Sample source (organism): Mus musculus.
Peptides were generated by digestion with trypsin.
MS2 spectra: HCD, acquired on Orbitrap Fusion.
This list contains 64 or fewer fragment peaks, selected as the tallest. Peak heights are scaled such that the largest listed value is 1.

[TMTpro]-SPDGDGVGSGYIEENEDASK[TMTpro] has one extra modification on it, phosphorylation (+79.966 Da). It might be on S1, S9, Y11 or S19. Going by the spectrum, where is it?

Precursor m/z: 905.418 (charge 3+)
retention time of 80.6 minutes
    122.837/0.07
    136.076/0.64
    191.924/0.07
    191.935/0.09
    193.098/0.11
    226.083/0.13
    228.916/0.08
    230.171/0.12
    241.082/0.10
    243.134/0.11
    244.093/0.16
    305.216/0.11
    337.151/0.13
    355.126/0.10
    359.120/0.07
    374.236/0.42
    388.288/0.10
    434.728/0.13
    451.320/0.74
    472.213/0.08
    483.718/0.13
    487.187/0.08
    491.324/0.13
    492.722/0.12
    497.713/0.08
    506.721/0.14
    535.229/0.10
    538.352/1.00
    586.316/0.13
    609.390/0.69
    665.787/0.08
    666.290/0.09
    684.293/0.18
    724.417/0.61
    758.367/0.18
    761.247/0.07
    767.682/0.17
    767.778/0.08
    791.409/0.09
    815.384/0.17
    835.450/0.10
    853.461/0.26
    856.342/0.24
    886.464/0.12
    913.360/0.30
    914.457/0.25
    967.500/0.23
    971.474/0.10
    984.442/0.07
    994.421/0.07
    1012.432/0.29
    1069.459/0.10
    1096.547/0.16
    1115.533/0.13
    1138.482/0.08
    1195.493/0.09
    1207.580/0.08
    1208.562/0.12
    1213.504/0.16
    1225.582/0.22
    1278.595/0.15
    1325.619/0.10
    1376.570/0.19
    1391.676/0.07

For b5 at 856.342, b6 at 913.360 and b7 at 1012.432, S1 gives a match and placement on S9 gives none. The assignment to S1 agrees with b5 at 856.342, b6 at 913.360 and b7 at 1012.432, while the assignment to Y11 does not. Localization to S1 is in line with y2 at 538.352, y3 at 609.390 and y4 at 724.417; localization to S19 is not. [TMTpro]-S[Phospho]PDGDGVGSGYIEENEDASK[TMTpro], modified at S1.

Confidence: 99%
Peaks accounted for:
mz,ion
136.076,immonium Y
226.083,int(EN-H2O)
243.134,int(IE)
244.093,int(EN)
305.216,intact tag
359.120,int(NED)
451.320,y1
472.213,b1
538.352,y2
586.316,b3-H3PO4
609.390,y3
684.293,b3
724.417,y4
758.367,b5-H3PO4
815.384,b6-H3PO4
835.450,y5-H2O
853.461,y5
856.342,b5
913.360,b6
914.457,b7-H3PO4
967.500,y6
971.474,b8-H3PO4
984.442,a7
994.421,b7-H2O
1012.432,b7
1069.459,b8
1096.547,y7
1115.533,b10-H3PO4
1138.482,b9-H2O
1195.493,b10-H2O
1207.580,y8-H2O
1208.562,y8-NH3
1213.504,b10
1225.582,y8
1278.595,b11-H3PO4
1376.570,b11
1391.676,b12-H3PO4